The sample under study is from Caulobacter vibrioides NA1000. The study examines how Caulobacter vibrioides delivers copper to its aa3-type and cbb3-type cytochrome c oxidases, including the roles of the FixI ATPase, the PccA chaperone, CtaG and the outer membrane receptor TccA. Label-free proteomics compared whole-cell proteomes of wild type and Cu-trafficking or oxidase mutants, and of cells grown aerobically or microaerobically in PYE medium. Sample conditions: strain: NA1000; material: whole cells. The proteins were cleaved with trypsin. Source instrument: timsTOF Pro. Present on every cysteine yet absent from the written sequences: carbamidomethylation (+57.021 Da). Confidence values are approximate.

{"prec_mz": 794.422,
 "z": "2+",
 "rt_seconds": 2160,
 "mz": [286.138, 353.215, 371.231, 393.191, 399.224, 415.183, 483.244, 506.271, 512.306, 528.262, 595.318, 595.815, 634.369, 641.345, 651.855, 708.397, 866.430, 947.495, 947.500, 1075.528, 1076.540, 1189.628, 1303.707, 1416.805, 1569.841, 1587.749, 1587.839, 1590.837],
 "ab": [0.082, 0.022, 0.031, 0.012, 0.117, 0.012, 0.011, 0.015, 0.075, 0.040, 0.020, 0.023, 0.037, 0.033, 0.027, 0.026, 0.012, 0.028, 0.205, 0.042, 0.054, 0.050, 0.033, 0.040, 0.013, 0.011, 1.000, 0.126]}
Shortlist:
* GDLLIEPTDKLSMR - 99%
Chemical formula: C68H118N18O23S | Calculated mass: 1586.8338 Da | Share of listed intensity explained: 82% | Cleavages seen: 8 of 13 | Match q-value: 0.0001 | Protein match: TonB-dependent receptor (CCNA_01042, A0A0H3C705) | Observed mass: 1586.829 Da | Stretches of unproven order: G1-D2, P7-D9, S12-R14
Fragment ions: 286.14: b3+, 371.23: a4+, 393.19: y3+, 399.22: b4+, 506.27: y4+, 512.31: b5+, 595.32: y10++, 595.82: y10++ isotope, 634.37: y5+, 641.35: b6+, 651.86: y11++, 708.40: y12++, 947.50: y8+, 1076.54: y9+, 1189.63: y10+, 1587.84: precursor+